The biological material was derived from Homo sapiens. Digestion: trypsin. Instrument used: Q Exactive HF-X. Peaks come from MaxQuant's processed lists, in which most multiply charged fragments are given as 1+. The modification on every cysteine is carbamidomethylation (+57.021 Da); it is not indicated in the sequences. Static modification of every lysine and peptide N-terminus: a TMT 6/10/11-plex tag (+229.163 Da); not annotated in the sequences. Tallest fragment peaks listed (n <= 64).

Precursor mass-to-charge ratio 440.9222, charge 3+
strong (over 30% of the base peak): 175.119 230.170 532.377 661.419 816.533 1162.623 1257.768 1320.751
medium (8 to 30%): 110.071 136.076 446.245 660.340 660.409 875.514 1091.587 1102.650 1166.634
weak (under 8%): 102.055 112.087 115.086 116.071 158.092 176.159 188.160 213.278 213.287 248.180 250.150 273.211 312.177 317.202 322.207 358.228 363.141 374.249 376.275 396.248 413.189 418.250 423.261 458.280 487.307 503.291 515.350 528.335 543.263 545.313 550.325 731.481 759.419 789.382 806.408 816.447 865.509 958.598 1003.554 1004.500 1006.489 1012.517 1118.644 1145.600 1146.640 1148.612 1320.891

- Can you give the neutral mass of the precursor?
  1319.745 Da, from (m/z − 1.00728) × 3.

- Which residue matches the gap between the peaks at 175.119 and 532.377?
  A gap of 357.258 fits lysine (K) with a TMT 6/10/11-plex tag, residue mass 357.258.

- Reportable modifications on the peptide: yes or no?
  None.

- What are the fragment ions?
  102.055 imm(E), 112.087 imm(R-17), 158.092 y1-17, 175.119 y1, 230.170 whole tag, 317.202 b1, 322.207 y3-18^2+, 418.250 a2, 446.245 b2, 515.350 y2-17, 532.377 y2, 545.313 b3, 660.340 b4, 661.419 y3, 759.419 y4-17, 789.382 b5, 875.514 y5, 1118.644 a6, 1146.640 b6, 1320.751 p

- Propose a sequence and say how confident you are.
  SEVDEKR
Assignment confidence: 99%

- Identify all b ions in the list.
  b1, b2, b3, b4, b5 and b6.